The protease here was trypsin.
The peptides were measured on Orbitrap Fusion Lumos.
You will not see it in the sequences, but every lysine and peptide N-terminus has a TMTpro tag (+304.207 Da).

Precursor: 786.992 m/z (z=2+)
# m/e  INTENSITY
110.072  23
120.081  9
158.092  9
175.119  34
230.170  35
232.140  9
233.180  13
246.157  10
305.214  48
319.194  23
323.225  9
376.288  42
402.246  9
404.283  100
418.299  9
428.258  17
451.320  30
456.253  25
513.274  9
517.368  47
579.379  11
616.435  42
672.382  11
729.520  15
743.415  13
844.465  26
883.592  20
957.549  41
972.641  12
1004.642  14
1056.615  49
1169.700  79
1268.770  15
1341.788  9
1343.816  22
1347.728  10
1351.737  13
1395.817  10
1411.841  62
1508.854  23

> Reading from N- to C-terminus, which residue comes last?
Arginine [R].

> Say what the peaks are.
175.119 y1
232.140 y2
402.246 y4
672.382 y7
743.415 y8
844.465 y9
957.549 y10
1056.615 y11
1169.700 y12
404.283 b1
517.368 b2
616.435 b3
729.520 b4
972.641 b7
158.092 y1-NH3
513.274 y5-NH3
883.592 b6-H2O
376.288 a1
305.214 tag ion

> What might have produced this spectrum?
VIVLTAAAQGIGR, probability 99%

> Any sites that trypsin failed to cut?
None present.

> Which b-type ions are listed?
b1, b2, b3, b4 and b7.